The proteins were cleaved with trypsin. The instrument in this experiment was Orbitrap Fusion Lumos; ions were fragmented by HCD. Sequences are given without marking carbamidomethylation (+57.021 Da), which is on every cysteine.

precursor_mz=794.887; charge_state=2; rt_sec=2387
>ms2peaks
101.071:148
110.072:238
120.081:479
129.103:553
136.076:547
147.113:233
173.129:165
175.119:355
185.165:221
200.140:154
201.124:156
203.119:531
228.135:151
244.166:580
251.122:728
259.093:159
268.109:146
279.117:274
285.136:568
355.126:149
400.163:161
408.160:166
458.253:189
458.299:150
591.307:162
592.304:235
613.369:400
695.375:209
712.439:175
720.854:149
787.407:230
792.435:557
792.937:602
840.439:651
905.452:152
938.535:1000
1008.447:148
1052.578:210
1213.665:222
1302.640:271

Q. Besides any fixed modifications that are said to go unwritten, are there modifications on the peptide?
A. No modifications to list.

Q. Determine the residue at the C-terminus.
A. Lysine (K).

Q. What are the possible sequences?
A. FMEENPEVGALQPK, near certain

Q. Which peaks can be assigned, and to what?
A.
101.071 imm. Q
120.081 imm. F
129.103 y1-H2O
147.113 y1
228.135 internal VGA
244.166 y2
251.122 a2
279.117 b2
408.160 b3
613.369 y6
712.439 y7
938.535 y9
1052.578 y10
Likely also present: FHDGETITVEPWR (2+), giving y1 175.119, b2 285.136, b3 400.163, y3 458.253, y6 787.407, y11 1302.640